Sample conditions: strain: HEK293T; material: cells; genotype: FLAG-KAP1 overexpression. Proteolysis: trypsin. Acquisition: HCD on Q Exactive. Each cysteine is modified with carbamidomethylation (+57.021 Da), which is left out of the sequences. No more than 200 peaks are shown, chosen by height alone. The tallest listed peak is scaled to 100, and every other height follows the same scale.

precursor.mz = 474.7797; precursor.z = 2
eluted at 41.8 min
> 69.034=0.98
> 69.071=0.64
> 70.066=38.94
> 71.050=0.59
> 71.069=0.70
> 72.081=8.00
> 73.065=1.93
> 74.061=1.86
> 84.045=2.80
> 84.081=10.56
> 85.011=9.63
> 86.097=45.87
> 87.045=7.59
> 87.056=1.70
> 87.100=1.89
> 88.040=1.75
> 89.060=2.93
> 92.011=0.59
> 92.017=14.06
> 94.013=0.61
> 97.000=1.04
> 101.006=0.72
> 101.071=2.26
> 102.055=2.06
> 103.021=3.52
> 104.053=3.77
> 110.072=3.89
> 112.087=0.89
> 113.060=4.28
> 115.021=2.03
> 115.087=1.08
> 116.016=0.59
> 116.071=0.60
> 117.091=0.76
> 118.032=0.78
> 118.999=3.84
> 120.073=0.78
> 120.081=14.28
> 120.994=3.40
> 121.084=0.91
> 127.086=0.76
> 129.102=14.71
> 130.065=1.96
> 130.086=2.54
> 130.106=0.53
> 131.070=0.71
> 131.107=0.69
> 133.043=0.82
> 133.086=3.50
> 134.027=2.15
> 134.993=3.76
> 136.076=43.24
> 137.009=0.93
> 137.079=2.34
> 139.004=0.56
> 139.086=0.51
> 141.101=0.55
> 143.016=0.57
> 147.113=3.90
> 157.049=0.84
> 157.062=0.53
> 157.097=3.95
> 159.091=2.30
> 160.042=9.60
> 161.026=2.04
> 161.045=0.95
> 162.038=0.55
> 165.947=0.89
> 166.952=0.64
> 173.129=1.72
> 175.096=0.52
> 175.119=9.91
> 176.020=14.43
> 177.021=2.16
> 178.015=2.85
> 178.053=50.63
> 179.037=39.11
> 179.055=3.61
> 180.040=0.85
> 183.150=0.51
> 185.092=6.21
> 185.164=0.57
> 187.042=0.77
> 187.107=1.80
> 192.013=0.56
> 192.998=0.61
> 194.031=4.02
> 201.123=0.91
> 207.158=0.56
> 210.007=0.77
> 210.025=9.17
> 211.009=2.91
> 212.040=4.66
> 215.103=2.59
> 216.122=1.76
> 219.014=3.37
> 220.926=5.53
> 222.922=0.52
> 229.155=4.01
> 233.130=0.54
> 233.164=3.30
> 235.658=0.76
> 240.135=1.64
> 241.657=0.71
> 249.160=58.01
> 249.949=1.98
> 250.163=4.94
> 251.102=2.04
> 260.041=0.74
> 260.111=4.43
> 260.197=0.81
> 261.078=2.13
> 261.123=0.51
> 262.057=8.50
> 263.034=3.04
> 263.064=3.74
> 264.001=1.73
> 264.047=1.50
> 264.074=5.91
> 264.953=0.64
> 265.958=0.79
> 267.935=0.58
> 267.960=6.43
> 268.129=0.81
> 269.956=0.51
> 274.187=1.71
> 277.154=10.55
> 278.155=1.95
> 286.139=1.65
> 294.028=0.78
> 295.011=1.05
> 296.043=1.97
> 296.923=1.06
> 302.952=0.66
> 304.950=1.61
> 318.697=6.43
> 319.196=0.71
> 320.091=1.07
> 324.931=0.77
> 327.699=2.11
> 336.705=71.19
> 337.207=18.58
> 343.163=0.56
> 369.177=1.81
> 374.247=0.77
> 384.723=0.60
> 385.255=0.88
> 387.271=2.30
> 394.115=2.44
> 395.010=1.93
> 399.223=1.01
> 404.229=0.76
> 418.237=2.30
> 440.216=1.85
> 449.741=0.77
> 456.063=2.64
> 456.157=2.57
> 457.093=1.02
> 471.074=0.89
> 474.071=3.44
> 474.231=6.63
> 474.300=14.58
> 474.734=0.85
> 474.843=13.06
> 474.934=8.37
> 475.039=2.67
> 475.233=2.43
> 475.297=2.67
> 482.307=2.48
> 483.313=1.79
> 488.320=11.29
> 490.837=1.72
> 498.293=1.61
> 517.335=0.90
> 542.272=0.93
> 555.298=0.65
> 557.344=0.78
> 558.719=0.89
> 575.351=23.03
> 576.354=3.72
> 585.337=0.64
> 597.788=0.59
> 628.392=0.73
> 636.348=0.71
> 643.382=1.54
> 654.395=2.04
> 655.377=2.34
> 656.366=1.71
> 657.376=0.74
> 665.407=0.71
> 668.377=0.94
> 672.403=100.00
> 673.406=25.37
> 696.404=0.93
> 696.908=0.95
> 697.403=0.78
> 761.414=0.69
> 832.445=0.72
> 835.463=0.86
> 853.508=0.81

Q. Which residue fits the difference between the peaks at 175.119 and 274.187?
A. A residue mass of 99.068, that of valine (V), matches the observed gap of 99.068.

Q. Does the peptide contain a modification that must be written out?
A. No modification to report.

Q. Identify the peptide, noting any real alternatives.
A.
#1 LYPSTLVR, very strong, 99%

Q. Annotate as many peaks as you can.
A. 70.066 immonium P; 71.069 immonium P isotope; 72.081 immonium V; 74.061 immonium T; 86.097 immonium L/I; 87.100 immonium L/I isotope; 112.087 immonium R-NH3; 136.076 immonium Y; 137.079 immonium Y isotope; 157.097 internal PS-CO; 175.119 y1; 185.092 internal PS; 233.130 internal YP-CO; 235.658 y4-H2O++; 249.160 a2; 250.163 a2 isotope; 261.123 internal YP; 268.129 internal PST-H2O; 274.187 y2; 277.154 b2; 278.155 b2 isotope; 286.139 internal PST; 327.699 y6-H2O++; 336.705 y6++; 337.207 y6++ isotope; 387.271 y3; 399.223 internal PSTL; 418.237 y7++; 488.320 y4; 498.293 internal PSTLV; 557.344 y5-H2O; 575.351 y5; 576.354 y5 isotope; 654.395 y6-H2O; 655.377 y6-NH3; 672.403 y6; 673.406 y6 isotope; 835.463 y7

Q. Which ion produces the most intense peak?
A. Assignment for m/z 672.403: y6, i.e. the last 6 residues (PSTLVR), charge 1+.

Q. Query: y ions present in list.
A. y1, y2, y3, y4, y5, y6 and y7.